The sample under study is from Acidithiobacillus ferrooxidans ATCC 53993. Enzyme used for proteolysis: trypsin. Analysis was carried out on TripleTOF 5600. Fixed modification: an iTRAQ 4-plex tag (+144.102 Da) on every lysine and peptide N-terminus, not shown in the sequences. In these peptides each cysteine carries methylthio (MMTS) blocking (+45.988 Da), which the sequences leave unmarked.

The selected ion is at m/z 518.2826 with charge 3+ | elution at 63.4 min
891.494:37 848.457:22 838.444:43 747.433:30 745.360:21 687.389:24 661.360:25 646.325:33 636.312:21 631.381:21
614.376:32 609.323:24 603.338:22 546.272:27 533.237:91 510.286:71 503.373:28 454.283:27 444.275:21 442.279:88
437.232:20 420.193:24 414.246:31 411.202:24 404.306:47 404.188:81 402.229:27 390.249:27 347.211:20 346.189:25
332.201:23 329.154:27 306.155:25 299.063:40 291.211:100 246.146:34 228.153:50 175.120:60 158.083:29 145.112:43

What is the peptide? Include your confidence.
GSDEIM[Oxidation]EQVLK
Reliability: confident, 99%
Alternatives: none found

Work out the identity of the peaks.
m/z 145.112: whole tag
m/z 291.211: y1
m/z 404.188: b3
m/z 404.306: y2
m/z 503.373: y3
m/z 533.237: b4
m/z 646.325: b5

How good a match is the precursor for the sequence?
The calculated m/z comes out at 518.2759, for an error of +13.0 ppm.

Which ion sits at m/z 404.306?
Peak at m/z 404.306, assigned y2: the last 2 residues (LK), charge 1+.

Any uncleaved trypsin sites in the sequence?
Missed cleavages: none.

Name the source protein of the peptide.
Acetolactate synthase small subunit (DN052_03910, A0A2W1KK98), residues 52 to 62.